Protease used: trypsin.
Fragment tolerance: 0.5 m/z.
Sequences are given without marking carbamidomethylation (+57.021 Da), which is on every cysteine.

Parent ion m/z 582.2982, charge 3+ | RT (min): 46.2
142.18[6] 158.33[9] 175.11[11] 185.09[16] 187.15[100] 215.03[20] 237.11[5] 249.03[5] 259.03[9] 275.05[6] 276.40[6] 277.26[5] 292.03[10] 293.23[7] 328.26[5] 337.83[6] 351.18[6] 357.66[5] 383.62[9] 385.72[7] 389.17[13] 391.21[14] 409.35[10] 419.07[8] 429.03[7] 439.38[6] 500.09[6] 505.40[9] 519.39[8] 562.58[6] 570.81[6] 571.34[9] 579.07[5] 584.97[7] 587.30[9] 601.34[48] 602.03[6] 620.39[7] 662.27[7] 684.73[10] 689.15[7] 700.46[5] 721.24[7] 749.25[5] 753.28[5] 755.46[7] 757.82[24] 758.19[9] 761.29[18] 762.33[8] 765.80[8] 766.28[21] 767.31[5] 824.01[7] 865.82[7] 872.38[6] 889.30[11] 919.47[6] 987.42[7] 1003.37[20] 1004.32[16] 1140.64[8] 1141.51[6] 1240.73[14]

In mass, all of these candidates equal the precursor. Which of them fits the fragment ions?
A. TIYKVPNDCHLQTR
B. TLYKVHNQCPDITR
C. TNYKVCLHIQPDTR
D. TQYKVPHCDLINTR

B = TLYKVHNQCPDITR. b and y ions matched to peaks: 9 for A, 14 for B, 6 for C and 4 for D.

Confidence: near certain
Assigned peaks: 175.11 is y1, 389.17 is y3, 601.34 is y5, 761.29 is y6, 889.30 is y7, 1003.37 is y8, 570.81 is y9^2, 620.39 is y10^2, 684.73 is y11^2, 766.28 is y12^2, 215.03 is b2, 259.03 is y2-NH3, 587.30 is b5-H2O, 187.15 is a2, 762.33 is y6 M+1